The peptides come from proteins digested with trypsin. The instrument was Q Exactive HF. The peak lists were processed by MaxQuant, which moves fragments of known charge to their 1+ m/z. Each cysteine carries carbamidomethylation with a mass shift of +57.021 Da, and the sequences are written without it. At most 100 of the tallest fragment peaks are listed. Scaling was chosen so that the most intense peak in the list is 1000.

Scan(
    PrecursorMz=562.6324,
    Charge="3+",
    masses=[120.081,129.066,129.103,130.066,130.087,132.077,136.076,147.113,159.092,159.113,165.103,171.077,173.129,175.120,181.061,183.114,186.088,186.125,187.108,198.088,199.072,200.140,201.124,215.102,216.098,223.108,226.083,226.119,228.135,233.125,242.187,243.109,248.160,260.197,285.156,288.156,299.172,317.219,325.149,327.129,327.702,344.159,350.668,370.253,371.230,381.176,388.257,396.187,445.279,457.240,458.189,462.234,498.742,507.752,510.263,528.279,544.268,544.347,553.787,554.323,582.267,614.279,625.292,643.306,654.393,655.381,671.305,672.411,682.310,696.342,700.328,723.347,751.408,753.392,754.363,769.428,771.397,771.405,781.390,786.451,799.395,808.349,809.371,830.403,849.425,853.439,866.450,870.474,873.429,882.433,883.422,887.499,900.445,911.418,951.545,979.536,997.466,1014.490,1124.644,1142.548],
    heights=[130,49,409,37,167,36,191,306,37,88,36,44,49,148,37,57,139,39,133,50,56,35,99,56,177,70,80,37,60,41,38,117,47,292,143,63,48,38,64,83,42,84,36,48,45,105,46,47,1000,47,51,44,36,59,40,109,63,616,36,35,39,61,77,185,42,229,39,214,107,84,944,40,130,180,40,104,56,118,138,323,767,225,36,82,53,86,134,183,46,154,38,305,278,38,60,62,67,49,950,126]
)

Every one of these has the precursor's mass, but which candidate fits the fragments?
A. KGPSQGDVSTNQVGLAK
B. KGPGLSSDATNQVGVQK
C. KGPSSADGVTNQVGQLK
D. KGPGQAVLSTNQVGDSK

Candidate C, KGPSSADGVTNQVGQLK.

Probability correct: 99%
Annotated peaks:
y1-H2O: 129.103
y1-NH3: 130.087
y1: 147.113
int(VT-CO): 173.129
int(VT-H2O): 183.114
int(GQ): 186.088
b2: 186.125
int(TN-H2O): 198.088
int(QV-CO): 200.140
int(VT): 201.124
int(TN): 216.098
int(QV): 228.135
y2-H2O: 242.187
int(NQ): 243.109
y2: 260.197
int(QVG): 285.156
int(GQL): 299.172
int(TNQ): 344.159
b8²⁺: 350.668
y3-NH3: 371.230
y3: 388.257
y4: 445.279
b5: 457.240
int(PSSAD): 458.189
b11-H2O²⁺: 498.742
b11²⁺: 507.752
b6: 528.279
y5: 544.347
b7-H2O: 625.292
b7: 643.306
y6-NH3: 655.381
y6: 672.411
b8: 700.328
y7-NH3: 769.428
a9: 771.405
b9-H2O: 781.390
y7: 786.451
b9: 799.395
y8-NH3: 870.474
b10-H2O: 882.433
b10-NH3: 883.422
y8: 887.499
b10: 900.445
b11-NH3: 997.466
b11: 1014.490
b12: 1142.548